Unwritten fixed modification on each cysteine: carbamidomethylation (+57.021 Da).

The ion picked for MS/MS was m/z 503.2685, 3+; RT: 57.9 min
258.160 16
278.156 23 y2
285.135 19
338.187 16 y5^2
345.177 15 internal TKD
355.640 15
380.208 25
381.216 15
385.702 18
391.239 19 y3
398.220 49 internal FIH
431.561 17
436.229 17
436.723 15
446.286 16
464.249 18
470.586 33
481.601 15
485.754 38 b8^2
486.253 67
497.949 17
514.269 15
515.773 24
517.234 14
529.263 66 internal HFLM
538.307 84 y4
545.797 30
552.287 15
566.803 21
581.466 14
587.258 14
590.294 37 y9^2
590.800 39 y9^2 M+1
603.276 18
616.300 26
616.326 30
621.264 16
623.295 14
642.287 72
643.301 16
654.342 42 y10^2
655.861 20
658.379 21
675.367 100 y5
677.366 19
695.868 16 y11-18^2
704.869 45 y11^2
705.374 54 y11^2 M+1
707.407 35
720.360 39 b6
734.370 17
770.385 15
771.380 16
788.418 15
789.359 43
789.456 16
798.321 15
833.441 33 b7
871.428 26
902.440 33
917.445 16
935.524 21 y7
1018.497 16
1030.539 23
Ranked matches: {"VTKDEFIHFLMK": "secure, 99%"}
Modifications: none
Molecular formula: C71H110N16O18S
Calculated mass: 1506.7905 Da
Explained intensity: 42%
Bonds covered: 9 of 11
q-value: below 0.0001

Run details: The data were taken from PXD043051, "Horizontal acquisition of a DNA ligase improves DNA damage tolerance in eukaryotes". Material from Adineta vaga was analysed. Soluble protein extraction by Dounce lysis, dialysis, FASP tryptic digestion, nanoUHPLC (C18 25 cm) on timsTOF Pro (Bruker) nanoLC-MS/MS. Recorded for this sample: material: whole animal soluble protein extract. The peptides come from proteins digested with trypsin. Instrument: timsTOF Pro.